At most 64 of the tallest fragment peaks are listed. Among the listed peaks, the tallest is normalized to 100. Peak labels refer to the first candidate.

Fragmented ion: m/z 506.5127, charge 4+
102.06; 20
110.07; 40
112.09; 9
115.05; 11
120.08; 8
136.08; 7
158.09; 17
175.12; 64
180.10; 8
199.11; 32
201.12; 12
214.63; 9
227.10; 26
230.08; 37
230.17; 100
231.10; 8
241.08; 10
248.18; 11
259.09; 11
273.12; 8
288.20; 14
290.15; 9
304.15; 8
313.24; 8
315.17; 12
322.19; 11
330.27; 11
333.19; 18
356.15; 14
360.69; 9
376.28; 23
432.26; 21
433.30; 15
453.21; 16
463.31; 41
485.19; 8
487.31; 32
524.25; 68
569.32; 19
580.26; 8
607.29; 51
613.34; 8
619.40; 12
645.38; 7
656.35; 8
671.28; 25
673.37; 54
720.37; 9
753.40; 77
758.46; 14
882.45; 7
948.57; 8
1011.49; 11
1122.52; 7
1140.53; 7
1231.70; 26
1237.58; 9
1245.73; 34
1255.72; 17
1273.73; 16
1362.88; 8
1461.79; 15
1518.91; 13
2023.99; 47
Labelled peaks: 175.12 -> y1 | 333.19 -> y3 | 432.26 -> y4 | 569.32 -> y5 | 656.35 -> y6 | 753.40 -> y7 | 882.45 -> y8 | 1011.49 -> y9 | 1140.53 -> y10 | 1237.58 -> y11 | 487.31 -> b2 | 673.37 -> b4 | 158.09 -> y1-NH3 | 1122.52 -> y10-H2O | 330.27 -> a1 | 645.38 -> a4 | 356.15 -> int(PEE) | 485.19 -> int(PEEE) | 102.06 -> E immonium | 110.07 -> H immonium | 112.09 -> R-NH3 immonium | 230.17 -> intact tag
Candidate peptides:
* K[+229.1629]EEGLPEEEPSHVTGR | 0.75
* [+229.1629]-KEEGLPEEEPSHVTGR | 0.20
Source protein: Zinc finger protein 8 (ZNF8, P17098)
Taxon: Homo sapiens
Neutral mass: 2022.022 Da

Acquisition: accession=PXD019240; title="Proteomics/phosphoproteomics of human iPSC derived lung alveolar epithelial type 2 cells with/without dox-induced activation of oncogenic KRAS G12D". The specimen is from Homo sapiens. Experimental condition: strain: iPSC line with NKX2-1 GFP and SFTPC tdTomato reporters; material: iPSC-derived alveolar epithelial type 2 cells; genotype: doxycycline-inducible KRAS G12D in AAVS1; extract: whole proteome; tmt mix: doxycycline vs vehicle. Enzymatic digestion was performed using trypsin. The mass spectrometer was Q Exactive HF-X. Note that fragments of known charge are reported as if singly charged.